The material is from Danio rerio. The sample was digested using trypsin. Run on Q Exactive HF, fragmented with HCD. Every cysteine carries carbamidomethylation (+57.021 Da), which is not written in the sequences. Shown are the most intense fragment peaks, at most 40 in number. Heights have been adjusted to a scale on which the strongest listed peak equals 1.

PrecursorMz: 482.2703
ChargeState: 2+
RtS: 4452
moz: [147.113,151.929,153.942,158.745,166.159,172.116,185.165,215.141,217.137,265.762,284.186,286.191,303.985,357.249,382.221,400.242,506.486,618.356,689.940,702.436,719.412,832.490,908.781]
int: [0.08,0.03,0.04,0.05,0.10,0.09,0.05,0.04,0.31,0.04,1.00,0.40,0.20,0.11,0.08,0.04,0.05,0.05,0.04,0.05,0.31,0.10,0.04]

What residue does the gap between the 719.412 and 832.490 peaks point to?
Here the gap is 113.078, a match for leucine or isoleucine (L/I) with its residue mass of 113.084.

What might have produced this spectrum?
1. MLTFNPLK, secure

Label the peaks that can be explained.
m/z 147.113: y1
m/z 217.137: a2
m/z 357.249: y3
m/z 618.356: y5
m/z 719.412: y6
m/z 832.490: y7

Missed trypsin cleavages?
The peptide contains none.

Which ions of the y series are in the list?
y1, y3, y5, y6 and y7.

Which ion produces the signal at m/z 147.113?
m/z 147.113 corresponds to y1, i.e. the last residue (K), charge 1+.